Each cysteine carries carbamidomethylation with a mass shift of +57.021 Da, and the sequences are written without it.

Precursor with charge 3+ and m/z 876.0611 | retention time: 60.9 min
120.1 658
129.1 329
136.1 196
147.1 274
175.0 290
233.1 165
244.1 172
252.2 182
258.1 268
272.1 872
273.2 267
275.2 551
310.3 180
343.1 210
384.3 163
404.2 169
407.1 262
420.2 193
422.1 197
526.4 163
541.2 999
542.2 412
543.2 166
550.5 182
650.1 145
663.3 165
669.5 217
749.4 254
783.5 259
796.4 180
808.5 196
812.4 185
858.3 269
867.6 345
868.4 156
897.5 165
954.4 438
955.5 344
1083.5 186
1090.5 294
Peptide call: QPQDKDTM[Oxidation]FAFSMEGNNQPTAPR (leaning, 80%); QPQDKDTMFAFSM[Oxidation]EGNNQPTAPR (doubtful, 15%)
Precursor neutral mass: 2625.161 Da
Peak labels for the leading candidate:
541.2	y5+
272.1	y2+
120.1	immonium F
954.4	y9+
542.2	y5+ iso1
1090.5	b9-NH3+
175.0	y1+
407.1	b7++
783.5	y7+
343.1	y3+
1083.5	y10+
796.4	b7-NH3+
897.5	y8+
663.3	b11++

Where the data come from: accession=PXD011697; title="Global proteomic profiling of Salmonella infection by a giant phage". The sample is from Salmonella phage SPN3US. Sample conditions: material: cells; medium: M9CA medium with glucose. Cleaved with trypsin. MS used: Orbitrap Fusion Lumos. Expect fragment mass errors of up to 0.5 m/z.